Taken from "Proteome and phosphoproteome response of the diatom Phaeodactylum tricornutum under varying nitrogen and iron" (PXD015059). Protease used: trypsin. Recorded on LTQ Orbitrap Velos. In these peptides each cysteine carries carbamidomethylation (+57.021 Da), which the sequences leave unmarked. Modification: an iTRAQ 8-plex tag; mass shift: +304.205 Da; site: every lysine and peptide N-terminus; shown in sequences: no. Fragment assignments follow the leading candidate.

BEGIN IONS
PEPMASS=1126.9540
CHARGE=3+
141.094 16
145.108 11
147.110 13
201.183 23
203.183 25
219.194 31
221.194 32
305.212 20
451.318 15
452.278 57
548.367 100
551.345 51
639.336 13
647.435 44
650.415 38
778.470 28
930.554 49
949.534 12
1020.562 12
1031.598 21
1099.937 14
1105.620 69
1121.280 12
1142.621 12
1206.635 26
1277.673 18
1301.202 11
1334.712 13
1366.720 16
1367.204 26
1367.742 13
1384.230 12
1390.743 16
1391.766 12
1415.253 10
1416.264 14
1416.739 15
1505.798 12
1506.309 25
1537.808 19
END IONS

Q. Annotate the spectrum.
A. [(451.32, "y1 +K"), (548.37, "y2 +P"), (647.44, "y3 +V"), (930.55, "y6 +PAD"), (1031.60, "y7 +T"), (1301.20, "y20(2+)"), (452.28, "b1 +F"), (551.35, "b2 +V"), (650.42, "b3 +V"), (778.47, "b4 +Q"), (949.53, "b6 +GN"), (1020.56, "b7 +A"), (1206.64, "b9 +AD"), (1277.67, "b10 +A"), (1390.74, "b11 +I"), (1366.72, "b21(2+)"), (1105.62, "precursor-64(3+)"), (1121.28, "precursor-17(3+)"), (305.21, "cleaved tag")]

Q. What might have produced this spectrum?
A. FVVQGNAADAIYASM(ox)GKTPADVPK, very strong

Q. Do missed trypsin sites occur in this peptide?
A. The number of missed sites is 1: after K17.